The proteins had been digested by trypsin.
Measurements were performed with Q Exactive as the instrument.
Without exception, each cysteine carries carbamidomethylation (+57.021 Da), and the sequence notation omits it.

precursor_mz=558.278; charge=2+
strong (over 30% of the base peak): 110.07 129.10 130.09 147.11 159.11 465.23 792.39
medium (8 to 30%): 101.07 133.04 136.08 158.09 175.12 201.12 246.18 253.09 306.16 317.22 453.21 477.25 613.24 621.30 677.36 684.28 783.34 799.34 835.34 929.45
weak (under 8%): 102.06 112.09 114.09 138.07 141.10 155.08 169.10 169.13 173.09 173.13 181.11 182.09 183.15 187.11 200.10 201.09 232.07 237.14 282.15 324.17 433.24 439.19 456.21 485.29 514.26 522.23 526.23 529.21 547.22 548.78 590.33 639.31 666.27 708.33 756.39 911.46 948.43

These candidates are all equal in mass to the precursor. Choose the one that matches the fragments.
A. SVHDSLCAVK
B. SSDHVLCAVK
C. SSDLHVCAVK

The answer is A, SVHDSLCAVK. In terms of matched b and y ions, the counts are 15 for A, 8 for B and 6 for C.

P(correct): 99%
Peak identities:
- y1 +K, 147.11
- y2 +V, 246.18
- y3 +A, 317.22
- y4 +C, 477.25
- y5 +L, 590.33
- y6 +S, 677.36
- y7 +D, 792.39
- y8 +H, 929.45
- y8^2, 465.23
- b2 +SV, 187.11
- b3 +H, 324.17
- b4 +D, 439.19
- b5 +S, 526.23
- b6 +L, 639.31
- b7 +C, 799.34
- y1-H2O, 129.10
- y1-NH3, 130.09
- b2-H2O, 169.10
- b3-H2O, 306.16
- b6-H2O, 621.30
- a2, 159.11
- int SL-CO, 173.13
- int SL, 201.12
- int CA, 232.07
- int VH, 237.14
- int HD, 253.09
- int HDSL, 453.21
- Imm-H, 110.07
- Imm-C(cam), 133.04